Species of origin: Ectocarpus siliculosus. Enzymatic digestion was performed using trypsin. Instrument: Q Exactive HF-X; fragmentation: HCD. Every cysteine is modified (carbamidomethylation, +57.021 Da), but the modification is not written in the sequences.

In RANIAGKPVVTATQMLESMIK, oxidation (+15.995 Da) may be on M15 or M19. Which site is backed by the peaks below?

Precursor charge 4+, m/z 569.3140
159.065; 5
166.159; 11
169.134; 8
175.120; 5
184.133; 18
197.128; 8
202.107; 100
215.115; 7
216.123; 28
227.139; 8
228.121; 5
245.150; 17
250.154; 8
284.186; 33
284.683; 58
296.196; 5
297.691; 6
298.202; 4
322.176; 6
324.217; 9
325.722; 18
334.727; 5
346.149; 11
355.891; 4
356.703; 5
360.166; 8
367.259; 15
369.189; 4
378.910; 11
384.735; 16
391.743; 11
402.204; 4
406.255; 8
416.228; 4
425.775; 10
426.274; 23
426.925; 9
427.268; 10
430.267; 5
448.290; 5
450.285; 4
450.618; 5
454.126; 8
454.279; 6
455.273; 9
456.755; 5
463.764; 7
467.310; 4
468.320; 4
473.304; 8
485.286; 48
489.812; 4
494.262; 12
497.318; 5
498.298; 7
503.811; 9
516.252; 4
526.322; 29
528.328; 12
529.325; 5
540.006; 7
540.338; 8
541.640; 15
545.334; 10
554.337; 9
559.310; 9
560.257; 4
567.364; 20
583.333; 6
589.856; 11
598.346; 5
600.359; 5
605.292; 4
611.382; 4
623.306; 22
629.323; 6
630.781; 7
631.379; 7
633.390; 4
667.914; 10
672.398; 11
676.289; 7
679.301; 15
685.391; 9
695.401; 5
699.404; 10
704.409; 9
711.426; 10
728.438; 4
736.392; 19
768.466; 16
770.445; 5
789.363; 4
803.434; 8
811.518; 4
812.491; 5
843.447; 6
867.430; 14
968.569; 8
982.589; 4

M19 fits y4 at 494.262, y5 at 623.306 and y6 at 736.392; the alternative, M15, fails to. The peptide is RANIAGKPVVTATQMLESM(+15.99)IK, with the modification on M19.

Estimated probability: 0.99
Assignments: 430.27 (y4-CH4SO); 454.28 (b9++); 455.27 (b4); 494.26 (y4); 503.81 (b10++); 545.33 (b11-H2O++); 554.34 (b11++); 559.31 (y5-CH4SO); 583.33 (b6); 589.86 (b12++); 605.29 (y5-H2O); 623.31 (y5); 631.38 (b13-H2O++); 672.40 (y6-CH4SO); 695.40 (b14-H2O++); 704.41 (b14++); 711.43 (b7); 736.39 (y6); 803.43 (y7-CH4SO); 867.43 (y7)